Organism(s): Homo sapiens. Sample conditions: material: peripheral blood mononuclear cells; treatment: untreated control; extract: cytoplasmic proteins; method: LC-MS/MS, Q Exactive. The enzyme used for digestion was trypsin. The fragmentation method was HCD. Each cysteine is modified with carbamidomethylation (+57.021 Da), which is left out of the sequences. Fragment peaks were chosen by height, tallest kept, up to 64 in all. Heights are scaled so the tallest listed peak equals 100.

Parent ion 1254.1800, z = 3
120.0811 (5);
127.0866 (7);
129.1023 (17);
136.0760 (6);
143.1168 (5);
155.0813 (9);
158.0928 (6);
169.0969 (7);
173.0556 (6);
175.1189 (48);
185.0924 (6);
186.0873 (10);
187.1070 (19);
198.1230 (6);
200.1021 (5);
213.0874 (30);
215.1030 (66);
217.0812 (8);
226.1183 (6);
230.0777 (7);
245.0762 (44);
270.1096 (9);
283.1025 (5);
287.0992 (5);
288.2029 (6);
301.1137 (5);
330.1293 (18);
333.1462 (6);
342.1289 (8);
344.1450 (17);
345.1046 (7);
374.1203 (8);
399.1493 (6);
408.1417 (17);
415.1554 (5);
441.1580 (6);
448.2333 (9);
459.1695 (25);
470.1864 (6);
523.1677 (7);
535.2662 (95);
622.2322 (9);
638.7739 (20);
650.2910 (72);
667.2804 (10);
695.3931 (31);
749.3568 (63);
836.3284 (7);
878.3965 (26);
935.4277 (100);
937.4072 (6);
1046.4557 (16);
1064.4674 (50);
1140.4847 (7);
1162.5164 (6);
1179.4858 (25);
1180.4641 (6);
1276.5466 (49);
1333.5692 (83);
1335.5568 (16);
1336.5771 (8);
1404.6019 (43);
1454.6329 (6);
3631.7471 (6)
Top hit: VDVDEYDEN(+0.98)KFVDEEDGGDGQAGPDEGEVDSCLR [0.70]; else VDVDEYDENKFVDEEDGGDGQAGPDEGEVDSCLR at M+1 [0.10]; else VDVDEYDENKFVDEEDGGDGQ(+0.98)AGPDEGEVDSCLR [0.10]
Protein match: Actin-related protein 2/3 complex subunit 5 (ARPC5, O15511) | Position in protein: 14-47 | Protein's organism: Homo sapiens | Precursor neutral mass: 3759.518 Da
Fragment matches, assuming the first:
935.4277 → y8+
535.2662 → y4+
1333.5692 → y12+
650.2910 → y5+
215.1030 → b2+
749.3568 → y6+
1064.4674 → y9+
1276.5466 → y11+
175.1189 → y1+
245.0762 → internal DE
1404.6019 → y13+
213.0874 → internal PD
878.3965 → y7+
459.1695 → internal DVDE
1179.4858 → y10+
638.7739 → y11++
187.1070 → a2+
330.1293 → internal DVD
344.1450 → internal VDE
408.1417 → internal DEY
1046.4557 → y9-H2O+
186.0873 → internal GQ
667.2804 → y12++
155.0813 → internal GP
270.1096 → internal GPD
448.2333 → y3+
342.1289 → internal PDE
374.1203 → internal DEE
217.0812 → internal DE-CO
523.1677 → internal DEYD
127.0866 → internal GP-CO
836.3284 → b7+
230.0777 → internal DGG
345.1046 → internal DGGD
226.1183 → internal AGP
158.0928 → y1-NH3+
288.2029 → y2+
185.0924 → internal PD-CO
173.0556 → internal DG
1454.6329 → b12+
399.1493 → internal GPDE
136.0760 → immonium Y
301.1137 → internal DGQ
120.0811 → immonium F
287.0992 → internal GGDG
200.1021 → internal QA